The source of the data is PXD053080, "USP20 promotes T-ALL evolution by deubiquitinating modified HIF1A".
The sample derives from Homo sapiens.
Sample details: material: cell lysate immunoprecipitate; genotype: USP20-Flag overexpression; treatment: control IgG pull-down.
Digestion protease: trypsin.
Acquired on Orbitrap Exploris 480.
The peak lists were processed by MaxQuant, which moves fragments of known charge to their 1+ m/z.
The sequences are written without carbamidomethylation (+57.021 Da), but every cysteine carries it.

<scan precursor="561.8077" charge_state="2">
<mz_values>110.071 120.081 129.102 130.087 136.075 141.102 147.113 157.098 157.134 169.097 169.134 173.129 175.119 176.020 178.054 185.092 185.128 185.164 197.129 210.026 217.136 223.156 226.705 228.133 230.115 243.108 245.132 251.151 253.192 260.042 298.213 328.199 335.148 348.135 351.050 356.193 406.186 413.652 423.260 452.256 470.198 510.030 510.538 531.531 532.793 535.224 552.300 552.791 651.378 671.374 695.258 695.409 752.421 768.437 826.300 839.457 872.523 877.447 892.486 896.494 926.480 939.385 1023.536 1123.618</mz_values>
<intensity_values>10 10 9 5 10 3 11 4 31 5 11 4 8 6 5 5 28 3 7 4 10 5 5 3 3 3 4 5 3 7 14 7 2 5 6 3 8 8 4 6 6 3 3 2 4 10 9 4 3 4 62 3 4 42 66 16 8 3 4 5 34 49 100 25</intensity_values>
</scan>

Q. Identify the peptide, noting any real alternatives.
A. VPSSTVEYLK
How sure: confident

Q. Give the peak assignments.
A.
y1 +K 147.113
y3 +YL 423.260
y4 +E 552.300
y5 +V 651.378
y6 +T 752.421
y7 +S 839.457
y8 +S 926.480
y9 +P 1023.536
b2 +VP 197.129
y1-H2O 129.102
y1-NH3 130.087
a2 169.134
p-H2O^2+ 552.791
Imm-Y 136.075

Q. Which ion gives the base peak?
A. The peak at m/z 1023.536 is y9: the last 9 residues (PSSTVEYLK), charge 1+.

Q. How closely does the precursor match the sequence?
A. m/z calculated: 561.8057. Resulting error: +3.6 ppm.

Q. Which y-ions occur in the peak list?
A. y1, y3, y4, y5, y6, y7, y8 and y9.

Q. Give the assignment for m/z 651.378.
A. You are looking at y5 at m/z 651.378, which corresponds to the last 5 residues (VEYLK), charge 1+.